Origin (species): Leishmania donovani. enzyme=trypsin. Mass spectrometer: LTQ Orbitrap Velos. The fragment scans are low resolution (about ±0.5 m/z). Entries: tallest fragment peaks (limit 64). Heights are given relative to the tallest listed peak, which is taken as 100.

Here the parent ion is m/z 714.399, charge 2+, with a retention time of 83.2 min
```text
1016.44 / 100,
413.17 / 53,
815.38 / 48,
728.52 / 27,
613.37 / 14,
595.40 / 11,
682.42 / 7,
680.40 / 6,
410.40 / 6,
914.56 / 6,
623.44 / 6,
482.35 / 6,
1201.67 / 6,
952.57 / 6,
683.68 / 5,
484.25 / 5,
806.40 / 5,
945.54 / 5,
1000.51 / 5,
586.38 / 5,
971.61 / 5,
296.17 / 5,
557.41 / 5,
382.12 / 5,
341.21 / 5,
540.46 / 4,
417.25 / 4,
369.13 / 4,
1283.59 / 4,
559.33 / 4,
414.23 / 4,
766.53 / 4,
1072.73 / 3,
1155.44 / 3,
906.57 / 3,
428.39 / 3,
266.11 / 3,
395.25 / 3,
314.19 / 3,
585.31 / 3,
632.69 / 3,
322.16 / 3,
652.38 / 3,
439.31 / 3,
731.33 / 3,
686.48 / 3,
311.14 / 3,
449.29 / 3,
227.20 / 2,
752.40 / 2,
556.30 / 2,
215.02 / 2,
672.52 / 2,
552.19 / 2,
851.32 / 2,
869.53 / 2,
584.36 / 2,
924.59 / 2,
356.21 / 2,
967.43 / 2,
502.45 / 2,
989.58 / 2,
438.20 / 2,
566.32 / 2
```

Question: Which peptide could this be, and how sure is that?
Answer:
1) LIETGVSPTIQNR	very high

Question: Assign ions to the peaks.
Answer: 227.20 = b2, 356.21 = b3, 417.25 = y3, 439.31 = b4-H2O, 595.40 = b6-H2O, 613.37 = b6, 682.42 = b7-H2O, 728.52 = y6, 815.38 = y7, 914.56 = y8, 971.61 = y9, 1072.73 = y10, 1201.67 = y11

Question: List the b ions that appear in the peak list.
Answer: b2, b3 and b6.